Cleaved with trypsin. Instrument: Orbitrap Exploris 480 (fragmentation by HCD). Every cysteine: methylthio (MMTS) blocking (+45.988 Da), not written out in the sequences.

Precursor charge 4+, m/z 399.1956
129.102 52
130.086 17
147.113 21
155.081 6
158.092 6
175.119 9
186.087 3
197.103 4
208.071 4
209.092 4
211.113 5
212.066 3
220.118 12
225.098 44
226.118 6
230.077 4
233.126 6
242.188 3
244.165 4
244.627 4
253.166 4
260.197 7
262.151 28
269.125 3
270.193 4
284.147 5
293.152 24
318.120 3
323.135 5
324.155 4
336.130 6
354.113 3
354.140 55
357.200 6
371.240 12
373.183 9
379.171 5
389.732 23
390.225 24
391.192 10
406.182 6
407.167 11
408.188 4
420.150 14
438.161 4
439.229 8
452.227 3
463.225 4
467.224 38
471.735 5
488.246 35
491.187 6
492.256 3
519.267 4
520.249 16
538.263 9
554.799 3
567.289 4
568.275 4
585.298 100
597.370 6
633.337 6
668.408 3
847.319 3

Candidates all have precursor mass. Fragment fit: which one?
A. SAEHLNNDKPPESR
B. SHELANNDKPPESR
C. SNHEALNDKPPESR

Best fit: B
Series b and y, matched ions: 10 for A, 13 for B and 9 for C.

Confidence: high, 99%
Annotated peaks:
175.12 y_1
262.15 y_2
391.19 y_3
488.25 y_4
244.63 y_4(2+)
585.30 y_5
293.15 y_5(2+)
357.20 y_6(2+)
471.74 y_8(2+)
225.10 b_2
354.14 b_3
467.22 b_4
538.26 b_5
158.09 y_1-NH3
373.18 y_3-H2O
567.29 y_5-H2O
568.28 y_5-NH3
284.15 y_5-H2O(2+)
463.23 y_8-NH3(2+)
336.13 b_3-H2O
520.25 b_5-H2O
197.10 a_2
439.23 a_4
186.09 internal AN
230.08 internal ND
324.16 internal PPE